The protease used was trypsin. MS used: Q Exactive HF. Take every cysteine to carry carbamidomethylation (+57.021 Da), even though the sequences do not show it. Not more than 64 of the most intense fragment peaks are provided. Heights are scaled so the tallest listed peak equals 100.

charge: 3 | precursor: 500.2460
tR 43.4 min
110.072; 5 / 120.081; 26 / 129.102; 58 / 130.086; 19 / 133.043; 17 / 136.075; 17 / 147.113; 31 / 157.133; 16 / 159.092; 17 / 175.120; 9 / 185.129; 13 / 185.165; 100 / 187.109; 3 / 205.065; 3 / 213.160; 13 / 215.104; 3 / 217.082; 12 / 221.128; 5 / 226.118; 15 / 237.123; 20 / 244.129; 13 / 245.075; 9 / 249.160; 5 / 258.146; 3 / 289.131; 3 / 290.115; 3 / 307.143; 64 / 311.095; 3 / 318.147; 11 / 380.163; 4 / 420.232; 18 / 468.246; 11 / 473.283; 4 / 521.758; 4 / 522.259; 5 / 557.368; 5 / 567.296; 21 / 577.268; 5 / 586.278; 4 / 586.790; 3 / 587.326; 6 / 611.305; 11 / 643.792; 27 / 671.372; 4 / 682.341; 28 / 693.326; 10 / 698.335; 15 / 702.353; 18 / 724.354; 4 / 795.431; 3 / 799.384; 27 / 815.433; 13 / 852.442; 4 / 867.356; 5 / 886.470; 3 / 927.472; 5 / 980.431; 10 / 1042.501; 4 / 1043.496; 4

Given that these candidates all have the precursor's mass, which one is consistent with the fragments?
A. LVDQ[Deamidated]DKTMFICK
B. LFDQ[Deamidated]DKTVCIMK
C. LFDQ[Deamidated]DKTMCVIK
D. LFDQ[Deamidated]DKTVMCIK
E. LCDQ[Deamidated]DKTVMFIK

LVDQ[Deamidated]DKTMFICK, choice A. b and y ions matched in the spectrum: 13 for A, 3 for B, 3 for C, 3 for D and 2 for E.

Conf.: secure, 98%
Peak identities: 120.081: Imm-F, 129.102: y1-H2O, 130.086: y1-NH3, 133.043: Imm-C(cam), 147.113: y1, 185.165: a2, 187.109: internal VD-CO, 213.160: b2, 215.104: internal VD, 217.082: internal DQ[Deamidated]-CO, 244.129: internal DK, 245.075: internal DQ[Deamidated], 289.131: y2-H2O, 290.115: y2-NH3, 307.143: y2, 380.163: internal TMF, 420.232: y3, 521.758: y8++, 567.296: y4, 577.268: y9-H2O++, 586.278: y9++, 643.792: y10++, 682.341: b6-H2O, 693.326: y11++, 698.335: y5, 799.384: y6, 927.472: y7, 1042.501: y8, 1043.496: y8 isotope